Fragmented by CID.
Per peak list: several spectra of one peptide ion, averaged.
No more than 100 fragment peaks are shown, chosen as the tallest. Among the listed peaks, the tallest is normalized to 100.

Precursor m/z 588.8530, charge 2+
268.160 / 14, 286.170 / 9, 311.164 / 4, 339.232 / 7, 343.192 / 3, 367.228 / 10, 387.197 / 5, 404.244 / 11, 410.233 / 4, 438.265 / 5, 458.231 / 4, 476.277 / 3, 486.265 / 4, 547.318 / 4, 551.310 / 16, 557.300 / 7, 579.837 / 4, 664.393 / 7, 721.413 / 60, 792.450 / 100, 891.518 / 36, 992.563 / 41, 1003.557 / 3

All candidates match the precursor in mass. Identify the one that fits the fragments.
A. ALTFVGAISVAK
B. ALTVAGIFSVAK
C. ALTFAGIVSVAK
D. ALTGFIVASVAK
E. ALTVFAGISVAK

Answer: B
Matches (b and y ions) = 4 for A, 8 for B, 4 for C, 5 for D and 5 for E.

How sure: 99%
What each peak is: 268.160 [b3-18], 286.170 [b3], 367.228 [b4-18], 404.244 [y4], 438.265 [b5-18], 551.310 [y5], 579.837 [p-18^2], 664.393 [y6], 721.413 [y7], 792.450 [y8], 891.518 [y9], 992.563 [y10]